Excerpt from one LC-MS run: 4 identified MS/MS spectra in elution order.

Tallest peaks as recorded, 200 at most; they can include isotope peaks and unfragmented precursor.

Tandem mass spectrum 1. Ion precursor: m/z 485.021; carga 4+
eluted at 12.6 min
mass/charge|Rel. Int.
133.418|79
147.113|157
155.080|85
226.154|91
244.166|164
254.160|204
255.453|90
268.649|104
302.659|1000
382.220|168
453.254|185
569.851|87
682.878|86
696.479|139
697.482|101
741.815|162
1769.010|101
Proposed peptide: RPQATEDGGEKAPVKKPK isolated at M+1
Probability correct: 90%
Assignments:
147.113 → y1
226.154 → y2-H2O
244.166 → y2
254.160 → b2
268.649 → b5-H2O 2+
382.220 → b3
453.254 → b4
569.851 → y11 2+
682.878 → y13-H2O 2+
696.479 → y6
697.482 → y6 iso1

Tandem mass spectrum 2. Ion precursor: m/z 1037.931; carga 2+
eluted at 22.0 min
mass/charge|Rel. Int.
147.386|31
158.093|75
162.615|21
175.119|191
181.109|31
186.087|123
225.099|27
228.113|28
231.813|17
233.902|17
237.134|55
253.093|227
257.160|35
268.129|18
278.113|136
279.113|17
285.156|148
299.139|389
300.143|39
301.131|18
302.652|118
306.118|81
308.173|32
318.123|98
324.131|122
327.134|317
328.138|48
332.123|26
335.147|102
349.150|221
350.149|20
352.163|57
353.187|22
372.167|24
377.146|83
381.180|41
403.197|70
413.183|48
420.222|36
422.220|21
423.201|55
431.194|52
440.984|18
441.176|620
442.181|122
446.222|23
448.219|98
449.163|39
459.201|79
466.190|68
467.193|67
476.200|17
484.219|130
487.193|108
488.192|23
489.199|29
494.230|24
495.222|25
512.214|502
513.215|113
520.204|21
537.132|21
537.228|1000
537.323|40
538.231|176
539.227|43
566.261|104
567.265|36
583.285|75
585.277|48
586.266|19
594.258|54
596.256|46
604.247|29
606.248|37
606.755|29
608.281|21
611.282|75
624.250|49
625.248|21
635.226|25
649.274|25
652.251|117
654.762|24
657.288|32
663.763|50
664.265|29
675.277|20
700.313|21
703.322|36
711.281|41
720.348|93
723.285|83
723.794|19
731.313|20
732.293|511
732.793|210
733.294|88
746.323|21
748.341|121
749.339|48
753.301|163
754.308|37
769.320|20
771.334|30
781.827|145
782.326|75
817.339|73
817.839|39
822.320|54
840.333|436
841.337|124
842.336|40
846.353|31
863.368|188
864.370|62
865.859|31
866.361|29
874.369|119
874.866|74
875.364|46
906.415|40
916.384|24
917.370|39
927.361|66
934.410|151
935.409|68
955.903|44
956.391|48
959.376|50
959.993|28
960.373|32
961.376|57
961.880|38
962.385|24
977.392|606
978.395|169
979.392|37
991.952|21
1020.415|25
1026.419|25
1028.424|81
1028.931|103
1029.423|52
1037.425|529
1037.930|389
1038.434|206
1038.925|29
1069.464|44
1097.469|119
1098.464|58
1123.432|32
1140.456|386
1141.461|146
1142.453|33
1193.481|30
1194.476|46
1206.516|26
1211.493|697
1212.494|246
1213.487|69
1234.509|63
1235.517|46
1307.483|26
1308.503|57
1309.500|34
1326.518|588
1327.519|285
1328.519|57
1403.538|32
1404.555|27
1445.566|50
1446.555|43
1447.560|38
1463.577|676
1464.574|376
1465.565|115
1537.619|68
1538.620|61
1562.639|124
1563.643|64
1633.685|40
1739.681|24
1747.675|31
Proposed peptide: YYNAVHDAYHSTDAMC[Carbamidomethyl]R isolated at M+1
Probability correct: 99%
Assignments:
158.093 → y1-NH3
175.119 → y1
186.087 → int. NA
225.099 → int. HS
237.134 → int. VH
253.093 → int. HD
278.113 → int. YN
285.156 → int. NAV
299.139 → a2
300.143 → a2 iso1
301.131 → int. YH
308.173 → int. AVH
318.123 → y2-NH3
324.131 → int. HDA
327.134 → b2
328.138 → b2 iso1
335.147 → y2
349.150 → int. YNA
352.163 → int. VHD
372.167 → int. AYH
413.183 → a3
423.201 → int. AVHD
441.176 → b3
442.181 → b3 iso1
448.219 → int. YNAV
449.163 → y3-NH3
459.201 → int. AYHS
466.190 → y3
484.219 → a4
487.193 → int. HDAY
488.192 → int. HDAY iso1
489.199 → y8 2+
512.214 → b4
513.215 → b4 iso1
520.204 → y4-NH3
537.228 → y4
538.231 → y4 iso1
583.285 → a5
594.258 → b5-NH3
606.248 → y10 2+
606.755 → y10 2+ iso1
611.282 → b5
635.226 → y5-NH3
652.251 → y5
654.762 → y11-H2O 2+
663.763 → y11 2+
664.265 → y11 2+ iso1
720.348 → a6
723.285 → y12-H2O 2+
731.313 → b6-NH3
732.293 → y12 2+
732.793 → y12 2+ iso1
733.294 → y12 2+ iso2
748.341 → b6
749.339 → b6 iso1
753.301 → y6
754.308 → y6 iso1
769.320 → b13 2+
781.827 → y13 2+
782.326 → y13 2+ iso1
817.339 → y14 2+
817.839 → y14 2+ iso1
822.320 → y7-H2O
840.333 → y7
841.337 → y7 iso1
842.336 → y7 iso2
863.368 → b7
864.370 → b7 iso1
865.859 → y15-NH3 2+
866.361 → y15-NH3 2+ iso1
874.369 → y15 2+
874.866 → y15 2+ iso1
875.364 → y15 2+ iso2
906.415 → a8
917.370 → b8-NH3
934.410 → b8
935.409 → b8 iso1
955.903 → y16 2+
959.376 → y8-H2O
960.373 → y8-H2O iso1
977.392 → y8
978.395 → y8 iso1
979.392 → y8 iso2
1028.424 → parent-H2O 2+
1028.931 → parent-H2O 2+ iso1
1037.425 → parent 2+
1037.930 → parent 2+ iso1
1038.434 → parent 2+ iso2
1097.469 → b9
1098.464 → b9 iso1
1123.432 → y9-NH3
1140.456 → y9
1141.461 → y9 iso1
1193.481 → y10-H2O
1194.476 → y10-NH3
1211.493 → y10
1212.494 → y10 iso1
1213.487 → y10 iso2
1308.503 → y11-H2O
1309.500 → y11-H2O iso1
1326.518 → y11
1327.519 → y11 iso1
1328.519 → y11 iso2
1445.566 → y12-H2O
1463.577 → y12
1464.574 → y12 iso1
1537.619 → b13
1538.620 → b13 iso1
1562.639 → y13
1563.643 → y13 iso1
1633.685 → y14

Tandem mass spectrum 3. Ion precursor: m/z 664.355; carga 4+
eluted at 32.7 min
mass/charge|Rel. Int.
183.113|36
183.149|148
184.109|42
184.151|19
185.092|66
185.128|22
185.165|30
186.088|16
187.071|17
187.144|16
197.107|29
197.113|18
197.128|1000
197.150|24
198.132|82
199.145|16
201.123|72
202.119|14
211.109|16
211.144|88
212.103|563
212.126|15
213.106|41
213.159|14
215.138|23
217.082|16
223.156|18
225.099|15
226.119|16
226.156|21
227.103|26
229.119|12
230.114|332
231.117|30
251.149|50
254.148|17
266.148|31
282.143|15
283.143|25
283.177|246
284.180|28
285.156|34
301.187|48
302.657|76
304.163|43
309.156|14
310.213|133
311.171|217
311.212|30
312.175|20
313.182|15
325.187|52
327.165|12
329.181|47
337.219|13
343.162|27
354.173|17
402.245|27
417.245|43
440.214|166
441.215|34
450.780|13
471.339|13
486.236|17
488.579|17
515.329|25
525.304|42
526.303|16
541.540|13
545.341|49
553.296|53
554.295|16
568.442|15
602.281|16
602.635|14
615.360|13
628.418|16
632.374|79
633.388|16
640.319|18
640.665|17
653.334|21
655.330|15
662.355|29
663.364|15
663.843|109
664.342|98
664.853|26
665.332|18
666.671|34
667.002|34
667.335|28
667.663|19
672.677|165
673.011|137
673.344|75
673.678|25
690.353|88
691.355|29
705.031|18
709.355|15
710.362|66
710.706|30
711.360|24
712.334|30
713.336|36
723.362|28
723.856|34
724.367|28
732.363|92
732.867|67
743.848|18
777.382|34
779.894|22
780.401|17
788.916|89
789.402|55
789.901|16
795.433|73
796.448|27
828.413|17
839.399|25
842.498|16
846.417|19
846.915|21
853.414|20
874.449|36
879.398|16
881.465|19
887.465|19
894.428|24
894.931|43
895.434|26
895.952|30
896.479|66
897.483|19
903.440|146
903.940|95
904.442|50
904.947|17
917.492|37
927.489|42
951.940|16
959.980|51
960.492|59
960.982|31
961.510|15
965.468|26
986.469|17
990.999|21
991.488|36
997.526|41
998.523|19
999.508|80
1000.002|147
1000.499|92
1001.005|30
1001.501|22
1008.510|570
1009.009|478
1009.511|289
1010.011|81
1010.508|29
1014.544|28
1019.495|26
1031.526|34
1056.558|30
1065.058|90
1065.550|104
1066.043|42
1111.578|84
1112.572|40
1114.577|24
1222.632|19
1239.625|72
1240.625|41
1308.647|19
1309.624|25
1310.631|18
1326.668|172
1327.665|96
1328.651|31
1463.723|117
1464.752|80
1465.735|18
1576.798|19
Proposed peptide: GATVPVIPINDLHSQNTTYSKLER isolated at M+1
Probability correct: 99%
Assignments:
183.113 → int. TV-H2O
183.149 → int. IP-CO
184.151 → int. IP-CO iso1
185.165 → int. VI-CO
197.128 → int. VP
198.132 → int. VP iso1
201.123 → int. TV
202.119 → a3
211.144 → int. IP
212.103 → b3-H2O
213.106 → b3-H2O iso1
213.159 → int. VI
223.156 → int. LH-CO
225.099 → int. HS
229.119 → int. DL
230.114 → b3
231.117 → b3 iso1
251.149 → int. LH
301.187 → a4
304.163 → y2
310.213 → int. PVI
311.171 → b4-H2O
312.175 → b4-H2O iso1
325.187 → int. PIN
329.181 → b4
343.162 → int. IND
417.245 → y3
440.214 → int. PIND
441.215 → int. PIND iso1
488.579 → y12 3+
525.304 → b6
526.303 → b6 iso1
545.341 → y4
553.296 → int. PINDL
554.295 → int. PINDL iso1
602.635 → y15 3+
632.374 → y5
640.319 → y16 3+
655.330 → y11-NH3 2+
672.677 → y17 3+
673.011 → y17 3+ iso1
673.344 → y17 3+ iso2
673.678 → y17 3+ iso3
690.353 → int. PINDLH
691.355 → int. PINDLH iso1
710.362 → y18 3+
723.362 → y12-H2O 2+
723.856 → y12-NH3 2+
732.363 → y12 2+
732.867 → y12 2+ iso1
779.894 → y13-H2O 2+
780.401 → y13-H2O 2+ iso1
788.916 → y13 2+
795.433 → y6
846.417 → y14 2+
846.915 → y14 2+ iso1
894.428 → y15-H2O 2+
894.931 → y15-NH3 2+
895.434 → y15-NH3 2+ iso1
896.479 → y7
897.483 → y7 iso1
903.440 → y15 2+
903.940 → y15 2+ iso1
904.442 → y15 2+ iso2
904.947 → y15 2+ iso3
959.980 → y16 2+
997.526 → y8
998.523 → y8 iso1
999.508 → y17-H2O 2+
1000.002 → y17-NH3 2+
1000.499 → y17-NH3 2+ iso1
1001.005 → y17-NH3 2+ iso2
1001.501 → y17-NH3 2+ iso3
1008.510 → y17 2+
1009.009 → y17 2+ iso1
1009.511 → y17 2+ iso2
1010.011 → y17 2+ iso3
1056.558 → y18-NH3 2+
1065.058 → y18 2+
1111.578 → y9
1112.572 → y9 iso1
1114.577 → y19 2+
1239.625 → y10
1240.625 → y10 iso1
1308.647 → y11-H2O
1309.624 → y11-NH3
1310.631 → y11-NH3 iso1
1326.668 → y11
1327.665 → y11 iso1
1463.723 → y12
1576.798 → y13

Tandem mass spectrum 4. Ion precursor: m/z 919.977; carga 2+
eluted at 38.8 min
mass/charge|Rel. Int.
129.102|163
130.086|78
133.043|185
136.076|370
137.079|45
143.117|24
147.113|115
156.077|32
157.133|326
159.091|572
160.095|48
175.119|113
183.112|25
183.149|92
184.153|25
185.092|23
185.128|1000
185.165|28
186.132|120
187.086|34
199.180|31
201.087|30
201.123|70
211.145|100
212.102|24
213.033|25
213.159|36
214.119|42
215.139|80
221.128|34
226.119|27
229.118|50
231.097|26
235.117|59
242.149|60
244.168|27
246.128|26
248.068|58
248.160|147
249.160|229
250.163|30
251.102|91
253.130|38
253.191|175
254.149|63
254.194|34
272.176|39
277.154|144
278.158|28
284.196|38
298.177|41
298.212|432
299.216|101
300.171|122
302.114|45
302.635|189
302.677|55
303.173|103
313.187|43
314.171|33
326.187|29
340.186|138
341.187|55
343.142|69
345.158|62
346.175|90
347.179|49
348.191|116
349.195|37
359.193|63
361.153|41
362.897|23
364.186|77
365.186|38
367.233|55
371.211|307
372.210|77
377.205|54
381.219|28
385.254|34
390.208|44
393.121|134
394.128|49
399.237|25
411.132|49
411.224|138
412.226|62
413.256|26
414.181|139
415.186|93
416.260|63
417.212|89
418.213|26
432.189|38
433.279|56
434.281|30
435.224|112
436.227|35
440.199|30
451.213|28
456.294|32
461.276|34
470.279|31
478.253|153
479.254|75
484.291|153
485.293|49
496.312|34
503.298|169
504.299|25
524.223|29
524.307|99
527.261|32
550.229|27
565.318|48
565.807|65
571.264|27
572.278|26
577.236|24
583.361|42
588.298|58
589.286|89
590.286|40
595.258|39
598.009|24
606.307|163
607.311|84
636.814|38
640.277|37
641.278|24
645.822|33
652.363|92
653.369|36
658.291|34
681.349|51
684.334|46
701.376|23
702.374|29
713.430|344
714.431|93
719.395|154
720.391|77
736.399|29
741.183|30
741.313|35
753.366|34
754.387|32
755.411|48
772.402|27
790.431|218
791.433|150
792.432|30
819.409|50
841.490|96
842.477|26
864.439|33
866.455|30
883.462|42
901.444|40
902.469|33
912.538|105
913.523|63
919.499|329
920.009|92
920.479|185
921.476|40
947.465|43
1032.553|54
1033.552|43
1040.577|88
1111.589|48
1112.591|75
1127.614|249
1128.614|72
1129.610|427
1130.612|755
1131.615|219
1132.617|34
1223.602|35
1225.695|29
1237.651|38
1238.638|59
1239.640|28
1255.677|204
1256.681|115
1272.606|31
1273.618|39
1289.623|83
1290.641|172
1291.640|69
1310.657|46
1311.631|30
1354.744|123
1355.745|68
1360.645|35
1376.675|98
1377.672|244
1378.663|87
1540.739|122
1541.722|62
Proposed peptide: IAIYSC[Carbamidomethyl]PLEALQTETK isolated at M+2
Probability correct: 99%
Assignments:
129.102 → y1-H2O
130.086 → y1-NH3
133.043 → imm C(cam)
136.076 → imm Y
137.079 → imm Y iso1
147.113 → y1
157.133 → a2
185.128 → b2
186.132 → b2 iso1
248.160 → y2
298.212 → b3
299.216 → b3 iso1
313.187 → int. ALQ
314.171 → int. LEA
340.186 → int. PLE
341.187 → int. PLE iso1
346.175 → int. IYS-H2O
348.191 → int. AIY
349.195 → int. AIY iso1
359.193 → y3-H2O
364.186 → int. IYS
365.186 → int. IYS iso1
377.205 → y3
393.121 → int. YSC[Carbamidomethyl]-H2O
394.128 → int. YSC[Carbamidomethyl]-H2O iso1
411.132 → int. YSC[Carbamidomethyl]
411.224 → int. PLEA
412.226 → int. PLEA iso1
433.279 → a4
434.281 → a4 iso1
435.224 → int. AIYS
436.227 → int. AIYS iso1
461.276 → b4
478.253 → y4
479.254 → y4 iso1
524.307 → int. PLEAL
588.298 → y5-H2O
589.286 → y5-NH3
590.286 → y5-NH3 iso1
606.307 → y5
607.311 → y5 iso1
636.814 → y11-NH3 2+
652.363 → int. PLEALQ
653.369 → int. PLEALQ iso1
701.376 → y6-H2O
702.374 → y6-NH3
719.395 → y6
790.431 → y7
791.433 → y7 iso1
792.432 → y7 iso2
1032.553 → y9
1033.552 → y9 iso1
1111.589 → y10-H2O
1112.591 → y10-NH3
1129.610 → y10
1130.612 → y10 iso1
1131.615 → y10 iso2
1132.617 → y10 iso3
1272.606 → y11-NH3
1273.618 → y11-NH3 iso1
1376.675 → y12
1377.672 → y12 iso1

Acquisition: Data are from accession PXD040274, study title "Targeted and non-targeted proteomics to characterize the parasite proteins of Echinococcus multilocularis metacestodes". The sample material stems from Echinococcus multilocularis. Conditions of this sample: material: metacestode vesicle tissue; method: nanoLC C18, Q Exactive, data-dependent label-free. Protein digestion was performed with trypsin. MS/MS fragmentation: HCD.